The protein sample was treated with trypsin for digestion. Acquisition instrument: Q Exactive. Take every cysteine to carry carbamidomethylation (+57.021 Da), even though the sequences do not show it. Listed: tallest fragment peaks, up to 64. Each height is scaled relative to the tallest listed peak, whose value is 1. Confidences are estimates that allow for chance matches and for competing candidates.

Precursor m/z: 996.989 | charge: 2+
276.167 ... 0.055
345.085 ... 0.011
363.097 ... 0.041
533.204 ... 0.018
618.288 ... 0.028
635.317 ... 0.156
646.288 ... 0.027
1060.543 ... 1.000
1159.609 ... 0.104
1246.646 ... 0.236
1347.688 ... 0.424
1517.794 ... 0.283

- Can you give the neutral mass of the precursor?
  1991.963 Da = 2 × (m/z − 1.00728).

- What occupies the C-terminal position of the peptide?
  Arginine, R.

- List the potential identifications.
  CSDLGLTSVPTNIPFDTR
Probability: 0.99

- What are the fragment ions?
  y2 = 276.167, b3-H2O = 345.085, b3 = 363.097, b5 = 533.204, y5-NH3 = 618.288, y5 = 635.317, b6 = 646.288, y9 = 1060.543, y10 = 1159.609, y11 = 1246.646, y12 = 1347.688, y14 = 1517.794

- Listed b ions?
  b3, b5 and b6.